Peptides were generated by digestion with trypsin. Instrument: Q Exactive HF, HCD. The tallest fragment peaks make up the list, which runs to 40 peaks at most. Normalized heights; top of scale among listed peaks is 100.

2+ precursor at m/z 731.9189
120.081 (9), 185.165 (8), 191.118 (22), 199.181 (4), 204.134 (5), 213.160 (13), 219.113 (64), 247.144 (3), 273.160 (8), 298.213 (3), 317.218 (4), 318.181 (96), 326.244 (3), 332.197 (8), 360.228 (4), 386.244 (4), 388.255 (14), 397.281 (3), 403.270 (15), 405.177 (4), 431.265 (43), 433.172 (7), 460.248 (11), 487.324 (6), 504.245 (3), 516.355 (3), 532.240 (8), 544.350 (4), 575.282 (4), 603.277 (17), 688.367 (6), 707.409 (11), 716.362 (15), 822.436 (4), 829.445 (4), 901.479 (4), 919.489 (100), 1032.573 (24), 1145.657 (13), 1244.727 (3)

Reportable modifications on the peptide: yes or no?
No, nothing to report.

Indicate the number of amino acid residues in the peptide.
14 amino acid residues.

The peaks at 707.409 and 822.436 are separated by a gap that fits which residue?
The gap equals 115.027 and corresponds to aspartate (D), which has a residue mass of 115.027.

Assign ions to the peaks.
| m/z | ion |
|---|---|
| 204.13 | y2+ +GK |
| 317.22 | y3+ +L |
| 388.26 | y4+ +A |
| 487.32 | y5+ +V |
| 707.41 | y7+ +GY |
| 822.44 | y8+ +D |
| 919.49 | y9+ +P |
| 460.25 | y9++ |
| 1032.57 | y10+ +I |
| 1145.66 | y11+ +I |
| 1244.73 | y12+ +V |
| 219.11 | b2+ +AF |
| 318.18 | b3+ +V |
| 431.27 | b4+ +I |
| 544.35 | b5+ +I |
| 901.48 | y9-H2O+ |
| 191.12 | a2+ |
| 403.27 | a4+ |
| 516.36 | a5+ |
| 185.17 | VI-CO internal |
| 213.16 | VI internal |
| 247.14 | FV internal |
| 326.24 | VII internal |
| 360.23 | FVI internal |
| 433.17 | PDGY internal |
| 532.24 | PDGYV internal |
| 603.28 | PDGYVA internal |
| 120.08 | imm F |

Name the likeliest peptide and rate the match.
AFVIIPDGYVALGK
Estimated probability: 0.99
Could also be: none close

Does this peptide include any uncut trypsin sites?
Zero missed sites.

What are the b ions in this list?
b2, b3, b4 and b5.